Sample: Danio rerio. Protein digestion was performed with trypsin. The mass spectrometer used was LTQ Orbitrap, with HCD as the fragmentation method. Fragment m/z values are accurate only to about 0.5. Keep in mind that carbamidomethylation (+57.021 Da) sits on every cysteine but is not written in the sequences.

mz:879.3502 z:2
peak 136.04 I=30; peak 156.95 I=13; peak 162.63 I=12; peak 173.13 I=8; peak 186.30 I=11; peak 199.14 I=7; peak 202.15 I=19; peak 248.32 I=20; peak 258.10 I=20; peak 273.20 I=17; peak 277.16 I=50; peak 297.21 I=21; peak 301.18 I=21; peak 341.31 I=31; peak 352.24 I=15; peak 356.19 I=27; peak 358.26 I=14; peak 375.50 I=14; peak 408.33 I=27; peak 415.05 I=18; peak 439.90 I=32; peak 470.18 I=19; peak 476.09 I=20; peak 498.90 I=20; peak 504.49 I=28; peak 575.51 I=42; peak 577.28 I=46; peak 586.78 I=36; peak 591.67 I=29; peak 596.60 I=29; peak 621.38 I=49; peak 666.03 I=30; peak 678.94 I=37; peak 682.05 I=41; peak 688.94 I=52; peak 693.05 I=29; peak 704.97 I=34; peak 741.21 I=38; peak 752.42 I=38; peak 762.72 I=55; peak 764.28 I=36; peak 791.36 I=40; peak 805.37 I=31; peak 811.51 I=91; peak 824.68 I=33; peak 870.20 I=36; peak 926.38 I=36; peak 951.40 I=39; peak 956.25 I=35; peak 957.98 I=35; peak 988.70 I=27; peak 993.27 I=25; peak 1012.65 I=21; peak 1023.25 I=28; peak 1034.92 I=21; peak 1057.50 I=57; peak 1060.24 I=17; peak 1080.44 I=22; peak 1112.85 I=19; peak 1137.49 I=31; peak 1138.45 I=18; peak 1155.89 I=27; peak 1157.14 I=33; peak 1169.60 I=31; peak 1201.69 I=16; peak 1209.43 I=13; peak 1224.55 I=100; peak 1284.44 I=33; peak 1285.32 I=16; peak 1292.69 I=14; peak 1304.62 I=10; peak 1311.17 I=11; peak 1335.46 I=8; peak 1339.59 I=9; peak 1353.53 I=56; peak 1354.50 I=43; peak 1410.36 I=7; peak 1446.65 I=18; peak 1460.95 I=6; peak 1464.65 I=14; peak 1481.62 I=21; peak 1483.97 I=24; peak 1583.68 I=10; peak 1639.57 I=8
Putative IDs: {"M[+15.9949]EQESGSLECAEESR": "99%"}
Chemical formula: C66H108N20O32S2
Error: -1.2 ppm
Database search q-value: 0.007
Observed mass: 1756.686 Da
Order not fixed by the main ion series: M1-E2, L8-S14
Identified fragments:
* 277.16 = b2
* 621.38 = b5
* 741.21 = y13 2+
* 870.20 = p-H2O 2+
* 993.27 = y8
* 1080.44 = y9
* 1137.49 = y10
* 1138.45 = y10 isotope
* 1224.55 = y11
* 1335.46 = y12-H2O
* 1339.59 = a12
* 1353.53 = y12
* 1354.50 = y12 isotope
* 1464.65 = y13-NH3
* 1481.62 = y13
* 1583.68 = b14